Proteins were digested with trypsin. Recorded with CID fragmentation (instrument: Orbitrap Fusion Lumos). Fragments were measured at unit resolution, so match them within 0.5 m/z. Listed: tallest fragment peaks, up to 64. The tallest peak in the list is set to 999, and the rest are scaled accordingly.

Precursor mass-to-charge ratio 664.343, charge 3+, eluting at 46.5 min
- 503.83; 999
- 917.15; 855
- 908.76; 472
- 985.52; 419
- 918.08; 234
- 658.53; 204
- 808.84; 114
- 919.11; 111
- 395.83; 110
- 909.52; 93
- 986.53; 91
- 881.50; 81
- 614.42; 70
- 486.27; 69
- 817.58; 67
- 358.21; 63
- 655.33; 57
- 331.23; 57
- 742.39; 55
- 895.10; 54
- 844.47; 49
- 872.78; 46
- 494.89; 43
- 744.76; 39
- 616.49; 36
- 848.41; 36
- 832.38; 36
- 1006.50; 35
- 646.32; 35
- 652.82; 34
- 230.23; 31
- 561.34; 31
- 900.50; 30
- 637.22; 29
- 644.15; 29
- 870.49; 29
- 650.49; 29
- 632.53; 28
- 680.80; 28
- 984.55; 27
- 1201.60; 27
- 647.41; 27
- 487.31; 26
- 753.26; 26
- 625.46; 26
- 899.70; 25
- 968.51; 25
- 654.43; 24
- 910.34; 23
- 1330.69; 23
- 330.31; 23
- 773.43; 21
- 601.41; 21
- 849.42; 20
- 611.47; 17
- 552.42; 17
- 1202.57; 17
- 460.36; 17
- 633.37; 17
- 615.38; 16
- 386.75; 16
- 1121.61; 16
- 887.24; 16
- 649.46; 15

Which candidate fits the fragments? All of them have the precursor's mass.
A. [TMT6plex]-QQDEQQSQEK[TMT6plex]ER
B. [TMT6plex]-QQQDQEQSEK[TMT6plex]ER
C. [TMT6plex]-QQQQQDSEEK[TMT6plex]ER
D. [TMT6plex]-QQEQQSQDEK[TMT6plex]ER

The peptide is [TMT6plex]-QQQQQDSEEK[TMT6plex]ER (C). Per candidate, the matched b and y ions number 13 for A, 12 for B, 21 for C and 11 for D.

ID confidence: high
Fragment matches: y3^2 = 331.23 | b1 = 358.21 | y4^2 = 395.83 | b2 = 486.27 | b2 13C = 487.31 | y6^2 = 503.83 | y7^2 = 561.34 | b8^2 = 601.41 | b3 = 614.42 | b3 13C = 615.38 | y8^2 = 625.46 | p-H2O^3 = 658.53 | b4 = 742.39 | y4-NH3 = 773.43 | y11-NH3^2 or y11-H2O^2 = 808.84 | y11^2 = 817.58 | b10^2 = 844.47 | b5 = 870.49 | b11^2 = 908.76 | b6 = 985.52 | b6 13C = 986.53 | y6 = 1006.50 | y7 = 1121.61 | b8 = 1201.60 | b8 13C = 1202.57 | b9 = 1330.69